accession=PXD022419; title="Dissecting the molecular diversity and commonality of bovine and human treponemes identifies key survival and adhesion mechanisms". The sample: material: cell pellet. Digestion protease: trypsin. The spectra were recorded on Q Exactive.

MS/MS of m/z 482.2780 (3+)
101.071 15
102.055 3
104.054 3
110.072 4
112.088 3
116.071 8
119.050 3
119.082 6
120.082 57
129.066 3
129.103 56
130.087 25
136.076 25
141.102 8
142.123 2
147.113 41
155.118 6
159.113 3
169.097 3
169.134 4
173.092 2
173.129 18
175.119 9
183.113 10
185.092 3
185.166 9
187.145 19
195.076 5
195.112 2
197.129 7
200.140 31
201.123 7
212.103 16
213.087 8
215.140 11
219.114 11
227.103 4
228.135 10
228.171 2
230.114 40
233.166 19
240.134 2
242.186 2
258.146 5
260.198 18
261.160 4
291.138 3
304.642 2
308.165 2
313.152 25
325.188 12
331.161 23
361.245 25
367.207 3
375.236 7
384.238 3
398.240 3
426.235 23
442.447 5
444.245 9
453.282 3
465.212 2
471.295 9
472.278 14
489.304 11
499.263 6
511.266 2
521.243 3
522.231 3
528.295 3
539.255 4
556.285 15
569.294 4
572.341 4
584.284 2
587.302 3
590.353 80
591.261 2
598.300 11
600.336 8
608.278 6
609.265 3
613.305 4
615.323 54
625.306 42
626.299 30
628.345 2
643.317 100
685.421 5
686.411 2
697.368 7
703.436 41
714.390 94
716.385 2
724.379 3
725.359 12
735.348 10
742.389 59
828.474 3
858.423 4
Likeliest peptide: NLRDGSVLTQTIK, probability 0.99
Formula: C61H109N19O21
Error: +5.3 ppm
Cleavages seen: 11 of 12
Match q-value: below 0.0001
Protein: Elongation factor P (efp, A0A0B7GVF3)
Stretches of unproven order: N1-L2
Fragment assignments: Imm-Q (101.071), Imm-R-NH3 (112.088), y1-H2O (129.103), y1-NH3 (130.087), y1 (147.113), int LT-CO (187.145), int LT-H2O (197.129), a2 (200.140), int TQ-H2O (212.103), int LT (215.140), b2 (228.135), int TQ (230.114), y2-H2O (242.186), y2 (260.198), int TQT-H2O (313.152), int TQT (331.161), y3 (361.245), b3-NH3 (367.207), b3 (384.238), int LTQT (444.245), y4-H2O (471.295), y4-NH3 (472.278), y4 (489.304), b4 (499.263), b5-NH3 (539.255), b5 (556.285), y5-H2O (572.341), y5 (590.353), y11-H2O 2+ (600.336), a6 (615.323), b6-H2O (625.306), b6 (643.317), y6-H2O (685.421), y6-NH3 (686.411), y6 (703.436), a7 (714.390), b7-H2O (724.379), b7-NH3 (725.359), b7 (742.389)